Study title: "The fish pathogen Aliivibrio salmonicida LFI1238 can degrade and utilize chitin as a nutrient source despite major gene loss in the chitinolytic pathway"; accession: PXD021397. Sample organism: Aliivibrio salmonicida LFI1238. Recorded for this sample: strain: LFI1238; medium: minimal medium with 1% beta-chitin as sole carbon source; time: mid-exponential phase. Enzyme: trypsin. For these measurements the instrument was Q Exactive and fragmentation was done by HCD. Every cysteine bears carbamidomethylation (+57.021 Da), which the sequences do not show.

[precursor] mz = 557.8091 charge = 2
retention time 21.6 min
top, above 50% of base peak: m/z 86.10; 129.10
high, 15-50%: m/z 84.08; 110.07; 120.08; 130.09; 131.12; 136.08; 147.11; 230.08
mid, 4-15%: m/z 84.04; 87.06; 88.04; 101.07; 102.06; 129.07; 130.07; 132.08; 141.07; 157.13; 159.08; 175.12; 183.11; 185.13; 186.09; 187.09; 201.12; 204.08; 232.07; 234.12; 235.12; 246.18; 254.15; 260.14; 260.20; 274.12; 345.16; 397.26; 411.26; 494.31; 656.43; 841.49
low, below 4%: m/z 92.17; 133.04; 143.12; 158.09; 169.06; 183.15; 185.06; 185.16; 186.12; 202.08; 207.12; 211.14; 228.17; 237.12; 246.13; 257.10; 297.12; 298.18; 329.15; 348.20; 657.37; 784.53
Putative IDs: {"ICAIYPHLK": 0.99}
PTMs: only the fixed ones
Elemental formula: C52H83N13O12S
Calculated monoisotopic mass: 1113.6005 Da
Precursor mass error: +2.8 ppm
Matched intensity: 52%
Bond coverage: 7 of 8
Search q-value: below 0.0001
Order not shown by the fragments: I1-C2
Annotated peaks: 86.10 = Imm-L/I, 129.10 = y(1)-H2O, 84.08 = Imm-K-NH3, 147.11 = y(1), 136.08 = Imm-Y, 130.09 = y(1)-NH3, 110.07 = Imm-H, 494.31 = y(4), 345.16 = b(3), 841.49 = y(7), 274.12 = b(2), 260.20 = y(2), 397.26 = y(3), 246.13 = a(2), 657.37 = y(5), 133.04 = Imm-C(cam), 348.20 = internal-PHL